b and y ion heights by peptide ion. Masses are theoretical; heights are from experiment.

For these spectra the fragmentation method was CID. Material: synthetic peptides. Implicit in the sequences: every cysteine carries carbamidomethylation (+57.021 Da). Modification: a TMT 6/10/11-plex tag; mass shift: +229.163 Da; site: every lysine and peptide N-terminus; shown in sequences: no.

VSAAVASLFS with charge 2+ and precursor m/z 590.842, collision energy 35
[
253.118	50.00 "y2"
329.239	12.50 "b1"
366.202	12.50 "y3"
453.234	50.00 "y4"
487.308	25.00 "b3"
524.271	62.47 "y5"
558.345	50.00 "b4"
657.413	25.00 "b5"
728.450	25.00 "b6"
815.482	12.50 "b7"
928.567	100.00 "b8"
]

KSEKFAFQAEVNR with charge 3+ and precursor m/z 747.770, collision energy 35
[
289.162	6.00 "y2"
294.659	2.00 "y5++"
337.734	3.00 "b2++"
388.230	24.00 "y3"
402.255	8.00 "b3++"
517.273	12.00 "y4"
541.275	2.00 "y9++"
580.884	28.00 "b4++"
587.428	20.00 "b1"
588.310	23.00 "y5"
654.418	46.00 "b5++"
674.460	7.00 "b2"
689.937	66.99 "b6++"
716.369	46.00 "y6"
719.904	35.01 "y10++"
763.471	27.00 "b7++"
784.425	6.00 "y11++"
803.503	18.99 "b3"
827.500	70.02 "b8++"
863.437	58.98 "y7"
927.540	100.00 "b10++"
934.474	18.99 "y8"
977.074	20.00 "b11++"
1034.096	87.99 "b12++"
1081.542	18.01 "y9"
1307.829	1.00 "b5"
1378.866	2.00 "b6"
1438.800	4.00 "y10"
1654.875	2.00 "y12"
]

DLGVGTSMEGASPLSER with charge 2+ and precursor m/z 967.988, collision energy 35
[
345.197	3.19 "b1"
458.281	2.13 "b2"
473.235	1.06 "y9++"
515.303	5.32 "b3"
614.371	3.19 "b4"
671.393	5.32 "b5"
688.362	1.06 "y6"
945.464	4.25 "y9"
990.513	17.02 "b8"
1076.504	22.34 "y10"
1119.555	70.21 "b9"
1163.536	36.18 "y11"
1176.577	13.83 "b10"
1247.614	39.36 "b11"
1264.584	23.40 "y12"
1321.605	100.00 "y13"
1334.646	43.63 "b12"
1420.674	20.21 "y14"
1431.699	1.06 "b13"
1477.695	56.40 "y15"
1544.783	10.64 "b14"
1590.779	56.40 "y16"
1631.815	4.25 "b15"
1760.857	23.40 "b16"
]

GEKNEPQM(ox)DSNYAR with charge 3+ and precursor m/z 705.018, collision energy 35
[
444.271	11.11 "b4++"
508.792	100.00 "b5++"
549.238	22.22 "y9++"
610.294	66.65 "y5"
670.780	22.22 "y11++"
752.379	66.65 "b9++"
849.409	11.11 "y12++"
852.917	11.11 "b11++"
934.448	11.11 "b12++"
969.967	22.22 "b13++"
1016.578	11.11 "b5"
1097.468	22.22 "y9"
]

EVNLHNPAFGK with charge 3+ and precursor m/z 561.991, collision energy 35
[
374.731	13.00 "y5++"
376.276	3.00 "y1"
411.737	26.00 "b5++"
431.753	7.00 "y6++"
433.297	21.00 "y2"
468.759	100.00 "b6++"
500.282	3.00 "y7++"
517.285	9.00 "b7++"
572.324	3.00 "b3"
580.366	28.00 "y3"
626.338	12.00 "b9++"
651.403	5.00 "y4"
654.849	2.00 "b10++"
685.408	18.99 "b4"
748.456	77.98 "y5"
822.467	11.00 "b5"
862.498	9.00 "y6"
936.510	8.00 "b6"
]

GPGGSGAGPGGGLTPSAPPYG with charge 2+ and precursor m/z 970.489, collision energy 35
[
336.155	5.00 "y3"
433.208	91.02 "y4"
504.245	6.00 "y5"
585.319	2.00 "b5"
642.341	1.00 "b6"
688.330	64.99 "y7"
713.378	6.00 "b7"
770.399	9.00 "b8"
789.378	15.00 "y8"
867.452	1.00 "b9"
902.462	2.00 "y9"
924.474	7.00 "b10"
981.495	1.00 "b11"
1016.505	1.00 "y11"
1151.601	18.01 "b13"
1170.579	4.00 "y13"
1227.600	6.00 "y14"
1252.648	77.00 "b14"
1355.659	1.00 "y16"
1436.733	6.00 "b16"
1507.770	100.00 "b17"
]

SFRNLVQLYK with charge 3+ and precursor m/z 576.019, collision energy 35
[
270.173	5.08 "y2++"
310.690	15.26 "b3++"
317.202	3.39 "b1"
367.711	15.26 "b4++"
376.276	54.25 "y1"
424.253	16.94 "b5++"
464.271	6.78 "b2"
473.787	33.89 "b6++"
537.817	88.13 "b7++"
539.339	100.00 "y2"
553.842	10.17 "y7++"
594.359	32.20 "b8++"
631.893	3.39 "y8++"
652.423	55.91 "y3"
675.890	27.12 "b9++"
705.427	8.47 "y9++"
734.415	3.39 "b4"
780.482	45.75 "y4"
847.499	6.78 "b5"
879.550	8.47 "y5"
946.567	15.26 "b6"
992.634	6.78 "y6"
1074.626	5.08 "b7"
1106.677	6.78 "y7"
1187.710	6.78 "b8"
1350.773	5.08 "b9"
]

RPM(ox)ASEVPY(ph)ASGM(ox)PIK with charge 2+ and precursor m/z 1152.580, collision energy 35
[
376.276	18.01 "y1"
386.271	18.99 "b1"
489.360	1.00 "y2"
586.413	40.99 "y3"
630.359	4.00 "b3"
678.815	1.00 "b9++"
701.397	3.00 "b4"
714.333	1.00 "b10++"
733.448	2.00 "y4"
788.429	4.00 "b5"
790.469	8.00 "y5"
837.904	2.00 "y13++"
859.878	3.00 "b13++"
877.501	9.00 "y6"
908.404	2.00 "b14++"
917.471	33.01 "b6"
948.539	4.00 "y7"
964.946	4.00 "b15++"
1016.540	100.00 "b7"
1113.592	11.00 "b8"
1191.568	4.00 "y8"
1288.621	62.99 "y9"
1356.622	6.00 "b9"
1387.689	16.00 "y10"
1427.659	9.00 "b10"
1514.691	2.00 "b11"
1516.732	1.00 "y11"
1571.713	3.00 "b12"
1603.764	3.00 "y12"
1674.801	3.00 "y13"
1718.748	17.00 "b13"
1821.837	5.00 "y14"
1918.889	15.00 "y15"
1928.885	14.00 "b15"
]

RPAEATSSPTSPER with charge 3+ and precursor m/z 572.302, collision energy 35
[
175.119	13.00 "y1"
242.166	1.00 "b2++"
244.627	3.00 "y4++"
277.684	5.00 "b3++"
304.162	2.00 "y2"
342.206	26.00 "b4++"
343.677	30.00 "y6++"
377.724	15.00 "b5++"
386.271	8.00 "b1"
387.193	5.00 "y7++"
401.214	17.00 "y3"
428.248	18.99 "b6++"
471.764	29.00 "b7++"
481.233	1.00 "y9++"
483.324	2.00 "b2"
488.246	28.00 "y4"
515.280	54.98 "b8++"
516.751	5.00 "y10++"
554.361	15.00 "b3"
563.806	4.00 "b9++"
589.294	24.00 "y5"
614.330	27.00 "b10++"
657.846	45.00 "b11++"
665.318	3.00 "y13++"
683.404	7.00 "b4"
686.347	100.00 "y6"
706.373	3.00 "b12++"
754.441	5.00 "b5"
770.894	77.00 "b13++"
773.379	30.00 "y7"
855.489	5.00 "b6"
860.411	25.00 "y8"
942.521	5.00 "b7"
961.458	11.00 "y9"
1029.553	12.00 "b8"
1032.496	13.00 "y10"
1227.653	1.00 "b10"
1314.685	2.00 "b11"
1329.628	2.00 "y13"
]